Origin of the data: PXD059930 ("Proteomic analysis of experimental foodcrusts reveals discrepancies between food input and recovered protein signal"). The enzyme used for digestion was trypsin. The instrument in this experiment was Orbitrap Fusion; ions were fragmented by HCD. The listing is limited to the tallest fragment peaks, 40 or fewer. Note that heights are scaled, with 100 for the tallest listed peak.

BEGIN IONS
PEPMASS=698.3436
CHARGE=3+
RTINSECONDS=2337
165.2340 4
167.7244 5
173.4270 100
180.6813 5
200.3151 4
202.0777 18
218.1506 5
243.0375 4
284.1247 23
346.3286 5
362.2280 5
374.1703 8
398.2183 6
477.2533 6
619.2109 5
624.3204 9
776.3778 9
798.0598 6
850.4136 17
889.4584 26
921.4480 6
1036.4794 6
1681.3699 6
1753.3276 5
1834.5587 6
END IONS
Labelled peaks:
218.1506,y2+
284.1247,internal-PAD
374.1703,internal-PEF
398.2183,b3+
477.2533,y4+
624.3204,y5+
776.3778,b6+
850.4136,y7+
889.4584,b7+
921.4480,y8+
1036.4794,y9+
Call: FLHTYNLPADAPEFMQAK
Est. probability: 0.99
Elemental formula: C97H141N23O27S | Monoisotopic mass: 2092.0088 Da | Matched intensity: 40% | Cleavages seen: 9 of 17 | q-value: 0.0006 | Neutral mass: 2092.009 Da | Stretches of unproven order: F1-H3, T4-N6, P8-A9, P12-E13, M15-Q16, A17-K18